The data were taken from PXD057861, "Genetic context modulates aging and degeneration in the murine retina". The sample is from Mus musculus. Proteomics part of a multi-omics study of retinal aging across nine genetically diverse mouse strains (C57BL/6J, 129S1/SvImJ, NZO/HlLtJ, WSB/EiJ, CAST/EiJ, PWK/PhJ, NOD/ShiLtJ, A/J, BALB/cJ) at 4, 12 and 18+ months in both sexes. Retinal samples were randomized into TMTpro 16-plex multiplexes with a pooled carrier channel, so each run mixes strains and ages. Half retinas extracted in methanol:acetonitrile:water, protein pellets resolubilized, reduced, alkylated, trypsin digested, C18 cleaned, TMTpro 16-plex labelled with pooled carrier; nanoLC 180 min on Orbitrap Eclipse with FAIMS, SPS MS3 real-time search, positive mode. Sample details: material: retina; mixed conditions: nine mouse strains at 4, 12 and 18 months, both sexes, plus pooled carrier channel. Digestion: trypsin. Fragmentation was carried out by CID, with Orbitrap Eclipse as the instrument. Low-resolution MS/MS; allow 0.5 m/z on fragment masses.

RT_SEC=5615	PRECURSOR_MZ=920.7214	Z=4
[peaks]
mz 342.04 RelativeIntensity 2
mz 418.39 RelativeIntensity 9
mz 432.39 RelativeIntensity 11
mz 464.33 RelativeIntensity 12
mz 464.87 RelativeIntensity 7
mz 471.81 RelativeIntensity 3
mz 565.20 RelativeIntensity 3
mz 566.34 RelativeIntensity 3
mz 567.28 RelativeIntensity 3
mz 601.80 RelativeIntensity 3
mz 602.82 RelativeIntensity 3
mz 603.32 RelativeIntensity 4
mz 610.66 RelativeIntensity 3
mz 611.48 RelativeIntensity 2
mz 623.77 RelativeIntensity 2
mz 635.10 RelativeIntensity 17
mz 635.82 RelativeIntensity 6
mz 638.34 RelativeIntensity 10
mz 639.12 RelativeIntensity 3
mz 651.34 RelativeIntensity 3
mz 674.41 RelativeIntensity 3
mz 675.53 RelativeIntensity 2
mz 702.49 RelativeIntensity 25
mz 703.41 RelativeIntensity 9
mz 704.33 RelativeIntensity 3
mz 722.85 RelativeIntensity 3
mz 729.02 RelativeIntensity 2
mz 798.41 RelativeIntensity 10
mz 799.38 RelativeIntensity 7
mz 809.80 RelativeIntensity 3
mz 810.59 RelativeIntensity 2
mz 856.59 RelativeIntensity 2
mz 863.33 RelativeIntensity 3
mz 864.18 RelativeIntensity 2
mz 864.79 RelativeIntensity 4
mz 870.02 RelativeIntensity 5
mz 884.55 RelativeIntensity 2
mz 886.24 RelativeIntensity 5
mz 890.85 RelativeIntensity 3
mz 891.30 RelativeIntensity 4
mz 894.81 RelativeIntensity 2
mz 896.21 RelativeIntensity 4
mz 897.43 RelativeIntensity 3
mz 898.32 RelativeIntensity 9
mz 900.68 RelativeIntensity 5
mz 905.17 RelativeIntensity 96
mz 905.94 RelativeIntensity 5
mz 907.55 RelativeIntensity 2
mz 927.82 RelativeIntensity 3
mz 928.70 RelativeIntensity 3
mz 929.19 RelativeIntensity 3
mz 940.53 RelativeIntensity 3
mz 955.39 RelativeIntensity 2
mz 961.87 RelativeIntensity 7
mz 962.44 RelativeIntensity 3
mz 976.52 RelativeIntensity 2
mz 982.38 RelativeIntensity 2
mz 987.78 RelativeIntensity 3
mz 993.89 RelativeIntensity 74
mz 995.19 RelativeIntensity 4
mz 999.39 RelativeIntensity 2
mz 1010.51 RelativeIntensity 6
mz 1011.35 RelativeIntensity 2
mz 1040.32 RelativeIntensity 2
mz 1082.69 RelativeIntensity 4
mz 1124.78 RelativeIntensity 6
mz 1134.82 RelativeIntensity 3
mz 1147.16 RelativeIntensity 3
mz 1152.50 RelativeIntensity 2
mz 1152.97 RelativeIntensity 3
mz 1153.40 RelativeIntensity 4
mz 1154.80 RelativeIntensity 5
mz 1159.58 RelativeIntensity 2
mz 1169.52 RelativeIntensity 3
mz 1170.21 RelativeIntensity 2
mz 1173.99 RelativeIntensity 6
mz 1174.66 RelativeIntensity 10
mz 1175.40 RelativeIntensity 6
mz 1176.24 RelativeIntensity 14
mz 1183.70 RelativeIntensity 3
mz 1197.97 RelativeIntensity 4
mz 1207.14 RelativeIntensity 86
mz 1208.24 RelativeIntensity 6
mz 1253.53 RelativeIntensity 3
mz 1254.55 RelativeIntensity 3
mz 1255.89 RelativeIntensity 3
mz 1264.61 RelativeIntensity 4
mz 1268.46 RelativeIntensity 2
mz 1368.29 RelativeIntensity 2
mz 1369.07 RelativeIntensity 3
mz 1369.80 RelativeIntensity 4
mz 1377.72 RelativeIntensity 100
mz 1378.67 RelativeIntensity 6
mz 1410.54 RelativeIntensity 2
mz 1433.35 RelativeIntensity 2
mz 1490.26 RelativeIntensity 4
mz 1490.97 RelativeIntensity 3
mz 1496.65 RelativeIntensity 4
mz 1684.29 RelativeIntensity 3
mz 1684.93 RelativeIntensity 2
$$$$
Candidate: (+304.21)-LM(+15.99)HPQPEDPAK(+304.21)ESVQDENLVFEEFAR
Confidence: near certain
Runners-up: -
Theoretical neutral mass: 3678.8485 Da; Bonds covered: 9 of 25; From protein: S-arrestin (Sag, P20443); Position in protein: 356-381; Taxon: Mus musculus
Peak identities: b1 = 418.39 | b5(2+) = 464.33 | b8(2+) = 635.10 | y5 = 651.34 | b3 = 702.49 | b3 iso1 = 703.41 | y6 = 798.41 | y15-17(2+) = 898.32 | y23(3+) = 993.89 | y8 = 1010.51 | y8 iso1 = 1011.35 | y10 = 1253.53 | y10 iso1 = 1254.55 | y12 = 1496.65